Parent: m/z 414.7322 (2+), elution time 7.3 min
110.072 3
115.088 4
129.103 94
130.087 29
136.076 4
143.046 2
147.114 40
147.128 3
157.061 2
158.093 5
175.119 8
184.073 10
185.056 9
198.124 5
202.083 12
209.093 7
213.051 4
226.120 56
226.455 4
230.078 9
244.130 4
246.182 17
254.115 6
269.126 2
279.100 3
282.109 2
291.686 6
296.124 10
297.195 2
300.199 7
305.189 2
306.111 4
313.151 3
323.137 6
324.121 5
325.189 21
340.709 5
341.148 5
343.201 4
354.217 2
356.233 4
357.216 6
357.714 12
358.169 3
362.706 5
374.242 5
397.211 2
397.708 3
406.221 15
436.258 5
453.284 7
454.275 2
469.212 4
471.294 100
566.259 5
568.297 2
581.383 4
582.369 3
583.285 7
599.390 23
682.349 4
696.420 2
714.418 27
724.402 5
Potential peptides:
#1 NDKPQVK [99%]
Mods: none | Calculated monoisotopic mass: 827.4501 Da | Precursor mass error: -0.3 ppm | Bond coverage: 6 of 6 | Order not fixed by the main ion series: none
Annotated peaks:
110.072 3 none
115.088 4 none
129.103 94 y1-H2O
130.087 29 y1-NH3
136.076 4 none
143.046 2 none
147.114 40 y1
147.128 3 none
157.061 2 none
158.093 5 none
175.119 8 none
184.073 10 none
185.056 9 none
198.124 5 internal PQ-CO
202.083 12 a2
209.093 7 none
213.051 4 b2-NH3
226.120 56 internal PQ
226.455 4 none
230.078 9 b2
244.130 4 internal DK
246.182 17 y2
254.115 6 none
269.126 2 none
279.100 3 none
282.109 2 none
291.686 6 y5-NH3++
296.124 10 none
297.195 2 none
300.199 7 y5++
305.189 2 none
306.111 4 none
313.151 3 none
323.137 6 none
324.121 5 none
325.189 21 internal PQV
340.709 5 none
341.148 5 b3-NH3
343.201 4 none
354.217 2 internal KPQ
356.233 4 y3-H2O
357.216 6 y3-NH3
357.714 12 y6++
358.169 3 b3
362.706 5 none
374.242 5 y3
397.211 2 none
397.708 3 none
406.221 15 precursor-NH3++
436.258 5 none
453.284 7 y4-H2O
454.275 2 none
469.212 4 none
471.294 100 y4
566.259 5 b5-NH3
568.297 2 none
581.383 4 none
582.369 3 y5-NH3
583.285 7 b5
599.390 23 y5
682.349 4 b6
696.420 2 none
714.418 27 y6
724.402 5 none

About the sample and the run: Peptides were generated by digestion with trypsin. Frag. method: HCD.